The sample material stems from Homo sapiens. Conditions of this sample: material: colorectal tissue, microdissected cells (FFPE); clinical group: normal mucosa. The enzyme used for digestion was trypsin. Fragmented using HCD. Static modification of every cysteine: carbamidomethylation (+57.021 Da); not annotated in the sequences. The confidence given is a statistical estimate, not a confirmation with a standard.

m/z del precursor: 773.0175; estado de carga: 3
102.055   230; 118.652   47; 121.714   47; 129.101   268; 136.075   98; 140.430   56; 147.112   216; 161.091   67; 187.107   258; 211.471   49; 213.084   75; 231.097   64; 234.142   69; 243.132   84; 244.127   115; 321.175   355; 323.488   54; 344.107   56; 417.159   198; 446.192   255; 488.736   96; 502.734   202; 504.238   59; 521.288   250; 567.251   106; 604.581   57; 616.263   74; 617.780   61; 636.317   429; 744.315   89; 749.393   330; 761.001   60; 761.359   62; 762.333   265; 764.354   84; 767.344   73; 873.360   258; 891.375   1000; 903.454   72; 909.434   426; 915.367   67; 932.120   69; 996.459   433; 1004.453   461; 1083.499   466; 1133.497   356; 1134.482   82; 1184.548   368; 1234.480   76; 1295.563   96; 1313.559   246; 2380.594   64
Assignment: ESSRSSQEIETSSCLDSLSSK (very strong)
Chemical formula: C90H153N27O42S; Calculated monoisotopic mass: 2316.0387 Da; Precursor error: -3.5 ppm; Intensity explained: 78%; Bonds covered: 13 of 20; Protein match: Signal-induced proliferation-associated 1-like protein 1 (SIPA1L1, O43166); Protein positions: 92-112; Species: Homo sapiens
Peak assignments:
* 102.06 = a1+
* 129.10 = y1-H2O+
* 147.11 = y1+
* 161.09 = y3++
* 213.08 = ET-H2O internal
* 231.10 = ET internal
* 234.14 = y2+
* 243.13 = EI internal
* 321.18 = y3+
* 446.19 = b8++
* 502.73 = b9++
* 521.29 = y5+
* 567.25 = b10++
* 616.26 = b6-H2O+
* 617.78 = b11++
* 636.32 = y6+
* 744.32 = b7-H2O+
* 749.39 = y7+
* 762.33 = b7+
* 767.34 = parent-NH3+++
* 873.36 = b8-H2O+
* 891.38 = b8+
* 909.43 = y8+
* 996.46 = y9+
* 1004.45 = b9+
* 1083.50 = y10+
* 1133.50 = b10+
* 1184.55 = y11+
* 1295.56 = y12-H2O+